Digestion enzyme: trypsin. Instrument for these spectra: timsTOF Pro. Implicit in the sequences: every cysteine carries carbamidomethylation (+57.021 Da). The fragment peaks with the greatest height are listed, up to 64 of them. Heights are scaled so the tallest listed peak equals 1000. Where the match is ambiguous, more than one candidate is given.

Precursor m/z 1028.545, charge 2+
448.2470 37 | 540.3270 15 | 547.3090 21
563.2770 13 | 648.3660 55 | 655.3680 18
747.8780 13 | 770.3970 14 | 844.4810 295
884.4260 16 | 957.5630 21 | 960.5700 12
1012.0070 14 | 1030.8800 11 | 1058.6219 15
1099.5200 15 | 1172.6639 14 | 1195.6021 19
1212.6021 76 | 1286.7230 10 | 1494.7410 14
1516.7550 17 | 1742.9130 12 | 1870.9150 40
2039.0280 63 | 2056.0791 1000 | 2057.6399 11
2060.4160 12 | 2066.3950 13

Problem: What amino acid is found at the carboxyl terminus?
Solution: Arginine (R).

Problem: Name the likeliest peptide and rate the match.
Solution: LAELLDDNNTLPVTVSSVR
Estimated confidence: firm, 99%

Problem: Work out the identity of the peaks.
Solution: prec at 2056.0791; y8 at 844.4810; b11 at 1212.6021; y6 at 648.3660; y4 at 448.2470; y5 at 547.3090; y9 at 957.5630; b11-NH3 at 1195.6021; b6 at 655.3680; y14 at 1516.7550; b8 at 884.4260; b10 at 1099.5200; y10 at 1058.6219; b5 at 540.3270; y11 at 1172.6639; b7 at 770.3970; y16 at 1742.9130; y12 at 1286.7230